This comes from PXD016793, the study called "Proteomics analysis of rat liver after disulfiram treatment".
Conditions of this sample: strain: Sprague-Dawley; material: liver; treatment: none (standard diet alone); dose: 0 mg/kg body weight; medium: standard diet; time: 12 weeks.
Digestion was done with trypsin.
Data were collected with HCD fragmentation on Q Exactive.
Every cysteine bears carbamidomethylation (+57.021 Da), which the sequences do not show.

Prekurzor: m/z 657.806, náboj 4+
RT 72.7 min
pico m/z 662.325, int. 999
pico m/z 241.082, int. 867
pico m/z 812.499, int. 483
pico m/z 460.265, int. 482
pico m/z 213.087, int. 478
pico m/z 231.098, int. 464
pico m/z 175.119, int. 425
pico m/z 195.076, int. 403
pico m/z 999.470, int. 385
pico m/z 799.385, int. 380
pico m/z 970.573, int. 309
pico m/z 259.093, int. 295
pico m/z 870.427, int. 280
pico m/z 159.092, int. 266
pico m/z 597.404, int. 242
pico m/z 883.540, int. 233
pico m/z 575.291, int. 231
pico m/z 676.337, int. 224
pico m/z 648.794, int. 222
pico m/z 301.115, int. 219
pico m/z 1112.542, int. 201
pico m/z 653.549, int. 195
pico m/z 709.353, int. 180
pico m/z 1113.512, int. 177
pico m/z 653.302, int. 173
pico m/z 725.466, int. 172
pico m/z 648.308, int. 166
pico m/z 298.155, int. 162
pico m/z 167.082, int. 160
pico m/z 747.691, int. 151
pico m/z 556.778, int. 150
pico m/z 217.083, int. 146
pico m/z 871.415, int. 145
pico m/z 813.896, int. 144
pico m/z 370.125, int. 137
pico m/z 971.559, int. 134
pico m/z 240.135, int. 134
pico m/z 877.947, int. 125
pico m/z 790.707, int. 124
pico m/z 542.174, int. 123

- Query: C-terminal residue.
  R = arginine.

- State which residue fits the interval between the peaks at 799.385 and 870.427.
  The spacing of 71.042 matches alanine (A), whose residue mass is 71.037.

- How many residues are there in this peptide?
  It contains 21 residues.

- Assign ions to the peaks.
  175.12 = y1+ +R, 460.27 = y3+ +WV, 575.29 = y4+ +D, 662.33 = y5+ +S, 799.39 = y6+ +H, 870.43 = y7+ +A, 999.47 = y8+ +E, 1112.54 = y9+ +L, 556.78 = y9++, 813.90 = y13++, 877.95 = y14++ +K, 709.35 = y17+++ +GQW, 747.69 = y18+++ +D, 790.71 = y19+++ +E, 259.09 = b2+ +EE, 676.34 = y11-NH3++, 241.08 = b2-H2O+, 370.13 = b3-H2O+, 542.17 = b5-H2O+, 231.10 = a2+, 653.30 = precursor-H2O++++, 653.55 = precursor-NH3++++, 301.12 = DGQ internal, 159.09 = immonium W

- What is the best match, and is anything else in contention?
  EEEDGQWKEEQKLEAHSDWVR, 99%